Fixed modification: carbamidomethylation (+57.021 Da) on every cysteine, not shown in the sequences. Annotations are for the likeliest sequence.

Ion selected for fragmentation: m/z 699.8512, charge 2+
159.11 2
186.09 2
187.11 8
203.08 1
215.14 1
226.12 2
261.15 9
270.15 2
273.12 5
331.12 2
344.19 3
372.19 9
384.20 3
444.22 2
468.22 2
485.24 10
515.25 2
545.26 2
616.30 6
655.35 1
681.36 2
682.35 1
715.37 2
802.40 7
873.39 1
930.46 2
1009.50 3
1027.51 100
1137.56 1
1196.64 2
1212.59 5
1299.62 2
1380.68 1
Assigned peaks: y10 at 1027.51; b4 at 372.19; b2 at 187.11; y8 at 802.40; y6 at 616.30; SGQ internal at 273.12; y12 at 1212.59; a4 at 344.19; y10-H2O at 1009.50; b3-H2O at 226.12; a2 at 159.11; y9 at 930.46; y7 at 715.37; GQ internal at 186.09; y13 at 1299.62; y5 at 515.25; y4 at 444.22; y2 at 270.15; y11-H2O at 1137.56
First choice: VSGQPQSVTASSDK[Label:13C(6)15N(2)]
Reliability: secure
Also possible: none in contention
Mods: a heavy SILAC label on K14; Elemental formula: C50[13C]6H95N15[15N]2O24; Calculated mass: 1397.6878 Da; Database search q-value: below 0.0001; Organism: Homo sapiens

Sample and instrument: The sample analysed here came from Homo sapiens. Recorded for this sample: strain: Jurkat T cells with heavy-labelled Raji B cells; material: PD-1-OST affinity-purified complexes from cell lysate; extract: Strep-Tactin affinity purification. Enzyme used for proteolysis: trypsin. Measurements were performed with Orbitrap Fusion Lumos as the instrument. Where isotope peaks gave a fragment's charge, it was converted to its singly charged m/z.